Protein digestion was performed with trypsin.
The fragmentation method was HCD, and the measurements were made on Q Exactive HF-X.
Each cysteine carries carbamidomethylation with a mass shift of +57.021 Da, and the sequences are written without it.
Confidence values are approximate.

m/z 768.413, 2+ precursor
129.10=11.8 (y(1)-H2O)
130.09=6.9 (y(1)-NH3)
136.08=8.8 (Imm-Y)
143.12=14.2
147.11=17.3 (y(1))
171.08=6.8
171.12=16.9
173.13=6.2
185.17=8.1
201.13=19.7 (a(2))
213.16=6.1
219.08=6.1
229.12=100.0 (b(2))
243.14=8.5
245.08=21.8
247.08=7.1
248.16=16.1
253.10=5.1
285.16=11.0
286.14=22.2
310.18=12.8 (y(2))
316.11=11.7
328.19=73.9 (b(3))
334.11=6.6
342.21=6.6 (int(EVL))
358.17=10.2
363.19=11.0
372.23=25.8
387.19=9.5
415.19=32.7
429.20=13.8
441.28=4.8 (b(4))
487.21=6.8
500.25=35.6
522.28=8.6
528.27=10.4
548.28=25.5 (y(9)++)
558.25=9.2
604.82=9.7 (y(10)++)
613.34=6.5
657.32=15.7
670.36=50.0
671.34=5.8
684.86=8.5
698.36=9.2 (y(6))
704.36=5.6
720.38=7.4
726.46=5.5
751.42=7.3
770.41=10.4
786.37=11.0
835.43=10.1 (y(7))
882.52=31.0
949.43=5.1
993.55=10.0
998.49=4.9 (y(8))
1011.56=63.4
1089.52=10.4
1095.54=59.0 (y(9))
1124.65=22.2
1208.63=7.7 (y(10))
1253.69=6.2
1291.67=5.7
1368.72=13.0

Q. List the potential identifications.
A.
* VEVLPYHTMGVYK | very strong

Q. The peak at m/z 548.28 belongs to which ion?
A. The signal at m/z 548.28 is annotated y(9)++: the last 9 residues (PYHTMGVYK), charge 2+.